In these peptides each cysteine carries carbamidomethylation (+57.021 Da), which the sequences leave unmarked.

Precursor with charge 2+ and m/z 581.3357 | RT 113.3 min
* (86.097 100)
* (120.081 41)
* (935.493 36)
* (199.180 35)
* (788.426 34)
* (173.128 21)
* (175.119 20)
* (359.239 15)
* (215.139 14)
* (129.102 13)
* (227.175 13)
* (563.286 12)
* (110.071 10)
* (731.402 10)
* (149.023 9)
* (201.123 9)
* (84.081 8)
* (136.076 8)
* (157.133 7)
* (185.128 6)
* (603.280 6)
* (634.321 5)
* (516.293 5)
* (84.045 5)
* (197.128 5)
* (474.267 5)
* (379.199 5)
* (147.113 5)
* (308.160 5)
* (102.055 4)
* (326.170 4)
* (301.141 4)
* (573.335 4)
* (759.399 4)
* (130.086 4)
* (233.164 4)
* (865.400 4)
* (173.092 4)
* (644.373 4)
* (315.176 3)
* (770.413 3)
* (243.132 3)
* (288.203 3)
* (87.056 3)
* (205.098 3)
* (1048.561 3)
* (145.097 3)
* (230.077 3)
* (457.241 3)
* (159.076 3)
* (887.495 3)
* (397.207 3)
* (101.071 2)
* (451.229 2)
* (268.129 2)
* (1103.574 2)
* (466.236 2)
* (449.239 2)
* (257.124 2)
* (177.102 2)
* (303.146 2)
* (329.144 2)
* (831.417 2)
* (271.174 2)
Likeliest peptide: LLFGGTVDAIR (99%)
PTMs: none
Chemical formula: C53H88N14O15
Matched intensity: 66%
Bonds covered: 8 of 10
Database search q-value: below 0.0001
Protein match: Trimeric intracellular cation channel type B (A0A3Q0KD79)
Taxon: Schistosoma mansoni
Residues whose order the peaks leave open: G5-T6
Peak identities: 86.097 = imm(L/I); 120.081 = imm(F); 157.133 = internal AI-CO; 159.076 = internal GT; 173.128 = internal TV-CO; 175.119 = y1; 177.102 = internal FG-CO; 185.128 = internal AI; 199.180 = a2; 201.123 = internal TV; 205.098 = internal FG; 227.175 = b2; 271.174 = y2-NH3; 288.203 = y2; 359.239 = y3; 457.241 = y4-NH3; 474.267 = y4; 573.335 = y5; 731.402 = y7; 770.413 = y8-H2O; 788.426 = y8; 935.493 = y9

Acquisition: Sampled organism(s): Schistosoma mansoni. The sample: material: male posterior third (back end); time: adult, 45 days after mouse infection; sex: male. The enzyme used for digestion was trypsin.